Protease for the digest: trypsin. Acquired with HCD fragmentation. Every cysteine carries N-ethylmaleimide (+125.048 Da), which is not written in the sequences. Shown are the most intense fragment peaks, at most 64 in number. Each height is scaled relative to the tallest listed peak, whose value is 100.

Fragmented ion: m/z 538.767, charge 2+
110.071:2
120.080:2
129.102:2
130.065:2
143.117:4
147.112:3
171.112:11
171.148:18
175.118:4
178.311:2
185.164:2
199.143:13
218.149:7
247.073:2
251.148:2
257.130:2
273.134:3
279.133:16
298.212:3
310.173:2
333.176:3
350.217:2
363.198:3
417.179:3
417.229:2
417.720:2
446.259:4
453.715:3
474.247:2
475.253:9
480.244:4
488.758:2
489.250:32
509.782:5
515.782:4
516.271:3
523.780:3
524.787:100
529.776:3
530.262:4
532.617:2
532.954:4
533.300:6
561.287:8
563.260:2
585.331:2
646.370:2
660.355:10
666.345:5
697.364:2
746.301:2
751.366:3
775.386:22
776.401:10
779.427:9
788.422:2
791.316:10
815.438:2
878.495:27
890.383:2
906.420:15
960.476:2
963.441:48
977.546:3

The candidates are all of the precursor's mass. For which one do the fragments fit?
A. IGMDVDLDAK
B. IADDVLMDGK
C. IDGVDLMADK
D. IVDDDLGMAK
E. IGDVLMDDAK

IGMDVDLDAK, option A. Ion matches (b and y): 12 for A, 2 for B, 3 for C, 3 for D and 7 for E.

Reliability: 0.99
Matched peaks: {"y1-H2O": 129.102, "a2": 143.117, "y1": 147.112, "b2": 171.112, "y2": 218.149, "y3": 333.176, "b4": 417.179, "y4": 446.259, "y8(2+)": 453.715, "y5": 561.287, "y6": 660.355, "y7": 775.386, "y8": 906.420, "y9": 963.441}